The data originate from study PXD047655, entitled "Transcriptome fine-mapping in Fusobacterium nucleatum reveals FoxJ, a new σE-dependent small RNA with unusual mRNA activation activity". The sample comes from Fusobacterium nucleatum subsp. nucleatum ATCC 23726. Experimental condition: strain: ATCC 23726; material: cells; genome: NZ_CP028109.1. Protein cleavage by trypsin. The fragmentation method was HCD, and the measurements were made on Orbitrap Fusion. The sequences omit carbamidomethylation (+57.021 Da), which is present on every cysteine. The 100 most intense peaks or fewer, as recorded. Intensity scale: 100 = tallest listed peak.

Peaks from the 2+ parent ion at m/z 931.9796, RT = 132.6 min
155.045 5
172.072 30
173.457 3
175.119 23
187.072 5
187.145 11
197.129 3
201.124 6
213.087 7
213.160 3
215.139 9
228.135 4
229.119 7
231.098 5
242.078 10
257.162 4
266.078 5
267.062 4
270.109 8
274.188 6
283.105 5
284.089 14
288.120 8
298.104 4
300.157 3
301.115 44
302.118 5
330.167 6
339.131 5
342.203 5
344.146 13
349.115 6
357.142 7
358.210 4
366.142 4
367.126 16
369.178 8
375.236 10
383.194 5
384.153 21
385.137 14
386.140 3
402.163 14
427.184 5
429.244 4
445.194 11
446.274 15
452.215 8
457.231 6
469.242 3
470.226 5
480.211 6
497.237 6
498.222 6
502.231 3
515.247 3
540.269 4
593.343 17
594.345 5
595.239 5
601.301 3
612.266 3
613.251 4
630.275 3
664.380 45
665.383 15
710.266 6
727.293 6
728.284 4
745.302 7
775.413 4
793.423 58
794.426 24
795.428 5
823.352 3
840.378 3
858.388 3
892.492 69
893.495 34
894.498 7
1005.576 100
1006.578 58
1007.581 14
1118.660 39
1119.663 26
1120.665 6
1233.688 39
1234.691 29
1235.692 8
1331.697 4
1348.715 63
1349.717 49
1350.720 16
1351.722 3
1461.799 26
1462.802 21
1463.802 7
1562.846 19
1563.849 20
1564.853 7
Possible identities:
1. NGETLDDILVEAFATVR	almost certain, 99%
Elemental formula: C81H131N21O29; Theoretical neutral mass: 1861.9422 Da; Precursor mass error: +1.3 ppm; Matched intensity: 90%; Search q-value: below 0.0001; Protein's organism: Fusobacterium nucleatum; Measured neutral mass: 1861.945 Da; Stretches of unproven order: N1-G2
Interpreted peaks: y9 = 1005.58; y8 = 892.49; y12 = 1348.72; y9 13C = 1006.58; y7 = 793.42; y12 13C = 1349.72; y6 = 664.38; b3 = 301.12; y11 = 1233.69; y10 = 1118.66; y8 13C = 893.50; b2 = 172.07; y11 13C = 1234.69; y13 = 1461.80; y10 13C = 1119.66; y7 13C = 794.43; y1 = 175.12; b4-H2O = 384.15; y13 13C = 1462.80; y14 13C = 1563.85; y14 = 1562.85; y5 = 593.34; y12 13C2 = 1350.72; y4 = 446.27; y6 13C = 665.38; b4 = 402.16; b3-NH3 = 284.09; b4-NH3 = 385.14; y9 13C2 = 1007.58; int. LDD = 344.15; int. TLDD = 445.19; int. TL-CO = 187.15; y3 = 375.24; int. TL = 215.14; y11 13C2 = 1235.69; int. GET = 288.12; int. GET-H2O = 270.11; y14 13C2 = 1564.85; y13 13C2 = 1463.80; int. LD = 229.12; y8 13C2 = 894.50; int. ET-H2O = 213.09; b7 = 745.30; int. TV = 201.12; y2 = 274.19; b5-NH3 = 498.22; b5-H2O = 497.24; y10 13C2 = 1120.67; int. TLD = 330.17; int. LDDI = 457.23; b7-H2O = 727.29; int. DIL = 342.20; b2-NH3 = 155.05; b3-H2O = 283.11; int. ET = 231.10; y7 13C2 = 795.43; y5 13C = 594.35; int. GE = 187.07; b3 13C = 302.12; y3-NH3 = 358.21; y7-H2O = 775.41; b6-NH3 = 613.25; y2-NH3 = 257.16; y12-NH3 = 1331.70; y4-NH3 = 429.24; int. VEA = 300.16; b8 = 858.39; b6 = 630.28; b8-H2O = 840.38; b6-H2O = 612.27; int. TL-H2O = 197.13; y12 13C3 = 1351.72; b5 = 515.25; b4-NH3 13C = 386.14; int. LV = 213.16